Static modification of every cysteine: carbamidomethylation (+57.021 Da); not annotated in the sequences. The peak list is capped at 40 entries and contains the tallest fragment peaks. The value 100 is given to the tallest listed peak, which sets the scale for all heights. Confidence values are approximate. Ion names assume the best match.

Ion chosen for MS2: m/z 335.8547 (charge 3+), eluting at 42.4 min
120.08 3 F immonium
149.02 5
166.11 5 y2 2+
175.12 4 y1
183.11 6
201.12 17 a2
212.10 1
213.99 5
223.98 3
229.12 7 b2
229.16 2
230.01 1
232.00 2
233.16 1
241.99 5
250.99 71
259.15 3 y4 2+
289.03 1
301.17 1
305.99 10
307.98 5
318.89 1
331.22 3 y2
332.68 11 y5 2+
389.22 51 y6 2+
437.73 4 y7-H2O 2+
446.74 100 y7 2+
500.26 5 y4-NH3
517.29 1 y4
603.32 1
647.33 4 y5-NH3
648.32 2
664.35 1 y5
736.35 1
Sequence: LDLFGERR (very high, 99%)
Mass error: +1.9 ppm
Backbone bonds with an ion: 6 of 7
Protein: Mitochondrial intermediate peptidase (MIPEP, Q99797)
Residues: 56-63
Protein's organism: Homo sapiens
Neutral mass: 1004.542 Da
Residues the ladder does not order: G5-E6

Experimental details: The biological material was derived from Homo sapiens. For digestion, trypsin was used. Peptide fragmentation: HCD.